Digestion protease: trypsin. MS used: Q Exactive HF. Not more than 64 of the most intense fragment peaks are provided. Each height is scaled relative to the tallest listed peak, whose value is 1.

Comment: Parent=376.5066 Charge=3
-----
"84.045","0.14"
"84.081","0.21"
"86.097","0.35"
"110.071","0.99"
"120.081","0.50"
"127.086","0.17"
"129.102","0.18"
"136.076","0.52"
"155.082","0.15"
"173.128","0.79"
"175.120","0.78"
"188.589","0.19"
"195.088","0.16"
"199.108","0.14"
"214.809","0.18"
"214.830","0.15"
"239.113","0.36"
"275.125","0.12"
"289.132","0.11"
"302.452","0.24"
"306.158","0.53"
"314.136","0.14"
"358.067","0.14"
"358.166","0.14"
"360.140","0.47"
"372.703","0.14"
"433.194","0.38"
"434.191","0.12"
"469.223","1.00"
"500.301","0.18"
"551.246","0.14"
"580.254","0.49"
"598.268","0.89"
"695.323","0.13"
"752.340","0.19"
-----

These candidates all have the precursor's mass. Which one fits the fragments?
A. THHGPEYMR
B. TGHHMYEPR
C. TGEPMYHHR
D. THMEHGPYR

Answer: A

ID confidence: very high, 99%
Fragment assignments:
469.223: y3
110.071: H immonium
598.268: y4
175.120: y1
306.158: y2
136.076: Y immonium
580.254: y4-18
433.194: b4
239.113: b2
188.589: b3^2
752.340: y6
127.086: internal GP-28
195.088: internal HG
155.082: internal GP
358.166: b3-18
84.045: E-18 immonium
695.323: y5
275.125: internal HH
289.132: y2-17